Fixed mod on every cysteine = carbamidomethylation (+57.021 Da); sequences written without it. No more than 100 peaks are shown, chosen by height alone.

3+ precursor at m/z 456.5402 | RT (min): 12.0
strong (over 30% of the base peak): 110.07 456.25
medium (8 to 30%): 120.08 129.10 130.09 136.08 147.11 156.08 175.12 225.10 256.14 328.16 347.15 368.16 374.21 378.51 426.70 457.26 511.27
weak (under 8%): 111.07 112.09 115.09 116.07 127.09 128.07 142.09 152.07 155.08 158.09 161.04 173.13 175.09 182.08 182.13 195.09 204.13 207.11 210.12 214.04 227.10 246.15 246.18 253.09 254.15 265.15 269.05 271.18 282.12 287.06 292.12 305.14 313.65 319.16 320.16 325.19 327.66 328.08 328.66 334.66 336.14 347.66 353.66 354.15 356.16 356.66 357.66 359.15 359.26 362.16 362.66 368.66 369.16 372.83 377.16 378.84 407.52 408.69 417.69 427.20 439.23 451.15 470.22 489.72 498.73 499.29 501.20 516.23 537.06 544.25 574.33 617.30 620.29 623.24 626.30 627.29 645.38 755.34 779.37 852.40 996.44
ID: FSHGSPEDHQAR
ID confidence: 99%
Next best: nothing close
Modified residues: none
Elemental formula: C57H82N20O20
Calculated monoisotopic mass: 1366.6014 Da
Fragment assignments:
mz,ion
175.12,y1
246.15,y2
374.21,y3
511.27,y4
256.14,y4++
626.30,y5
313.65,y5++
755.34,y6
852.40,y7
426.70,y7++
470.22,y8++
996.44,y9
498.73,y9++
378.51,y10+++
407.52,y11+++
516.23,b5
158.09,y1-NH3
305.14,y5-NH3++
417.69,y7-H2O++
489.72,y9-H2O++
354.15,b3-H2O
362.66,b7-H2O++
207.11,a2
282.12,internal-SHG
110.07,imm H
112.09,imm R-NH3
120.08,imm F
111.07,imm H iso1
378.84,y10+++ iso1
427.20,y7++ iso1

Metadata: The protease used was trypsin. Spectra were acquired by HCD fragmentation; the instrument was Q Exactive.